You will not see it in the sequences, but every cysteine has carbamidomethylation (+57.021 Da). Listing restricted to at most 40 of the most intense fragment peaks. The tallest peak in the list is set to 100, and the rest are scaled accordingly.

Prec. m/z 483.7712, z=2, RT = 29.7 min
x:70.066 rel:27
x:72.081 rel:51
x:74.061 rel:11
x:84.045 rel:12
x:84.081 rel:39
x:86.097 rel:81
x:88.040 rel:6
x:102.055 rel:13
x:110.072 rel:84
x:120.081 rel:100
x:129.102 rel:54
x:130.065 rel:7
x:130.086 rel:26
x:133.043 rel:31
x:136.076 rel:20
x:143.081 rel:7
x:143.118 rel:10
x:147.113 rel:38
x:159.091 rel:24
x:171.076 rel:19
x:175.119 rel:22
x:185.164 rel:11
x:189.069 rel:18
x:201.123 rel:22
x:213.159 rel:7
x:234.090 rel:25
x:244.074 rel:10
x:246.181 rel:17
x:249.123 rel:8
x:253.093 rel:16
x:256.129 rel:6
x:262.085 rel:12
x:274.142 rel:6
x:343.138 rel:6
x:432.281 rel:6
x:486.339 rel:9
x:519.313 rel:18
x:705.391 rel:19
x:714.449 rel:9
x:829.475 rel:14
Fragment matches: [(175.119, "y1 +R"), (486.339, "y4 +LVV"), (714.449, "y6 +LD"), (829.475, "y7 +D"), (253.093, "b2 +HD"), (72.081, "imm. V"), (86.097, "imm. L/I"), (88.040, "imm. D"), (110.072, "imm. H")]
Peptide matches:
* HDLDLVVR, probability 99%
Mods: none; Elemental formula: C42H71N13O13; Explained intensity: 32%; Order not fixed by the main ion series: L3-D4, L5-V7

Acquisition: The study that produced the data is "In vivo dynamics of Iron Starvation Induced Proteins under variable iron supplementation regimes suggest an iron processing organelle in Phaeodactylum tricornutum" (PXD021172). Source organism: Phaeodactylum tricornutum. Sample conditions: material: cells. Enzyme used for proteolysis: trypsin. Source instrument: Q Exactive Plus.